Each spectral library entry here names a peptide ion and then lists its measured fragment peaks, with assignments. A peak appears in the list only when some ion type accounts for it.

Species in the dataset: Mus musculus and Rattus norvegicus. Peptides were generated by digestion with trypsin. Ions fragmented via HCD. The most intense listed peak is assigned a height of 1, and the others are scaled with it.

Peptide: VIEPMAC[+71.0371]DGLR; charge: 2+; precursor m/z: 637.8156
102.055 | 0.12 <Imm-E>
175.119 | 0.35 <y1>
185.165 | 0.91 <a2>
213.160 | 0.51 <b2>
342.202 | 0.07 <b3>
345.224 | 0.30 <y3>
460.251 | 0.11 <y4>
467.217 | 0.48 <y8^2>
634.297 | 0.28 <y5>
705.333 | 0.37 <y6>
836.373 | 0.21 <y7>
933.425 | 1.00 <y8>
1044.461 | 0.10 <y9-18>
1062.469 | 0.40 <y9>
How sure: good